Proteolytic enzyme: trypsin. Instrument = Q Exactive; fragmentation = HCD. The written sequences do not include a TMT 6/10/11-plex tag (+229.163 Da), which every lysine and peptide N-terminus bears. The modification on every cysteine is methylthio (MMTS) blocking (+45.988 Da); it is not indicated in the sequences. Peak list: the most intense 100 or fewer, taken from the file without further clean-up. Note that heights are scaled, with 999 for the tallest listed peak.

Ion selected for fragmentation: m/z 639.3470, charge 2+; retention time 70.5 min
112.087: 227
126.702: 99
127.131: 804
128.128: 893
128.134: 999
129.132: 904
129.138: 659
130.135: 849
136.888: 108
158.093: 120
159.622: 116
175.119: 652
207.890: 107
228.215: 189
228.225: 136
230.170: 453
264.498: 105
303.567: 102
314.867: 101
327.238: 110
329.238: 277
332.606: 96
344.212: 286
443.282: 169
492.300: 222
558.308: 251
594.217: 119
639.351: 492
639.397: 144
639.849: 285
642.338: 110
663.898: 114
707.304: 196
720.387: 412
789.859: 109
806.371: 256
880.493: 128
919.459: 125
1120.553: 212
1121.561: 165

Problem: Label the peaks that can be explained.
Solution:
mz,ion
112.087,Imm-R-NH3
127.131,reporter
128.128,reporter
128.134,reporter
129.132,reporter
129.138,reporter
130.135,reporter
158.093,y1-NH3
175.119,y1
230.170,cleaved tag
344.212,b1
443.282,b2
558.308,b3
639.351,precursor++
639.849,precursor++ 13C
707.304,b4
720.387,y6
806.371,b5
919.459,b6

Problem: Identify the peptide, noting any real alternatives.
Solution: NVDCVLLAR - confident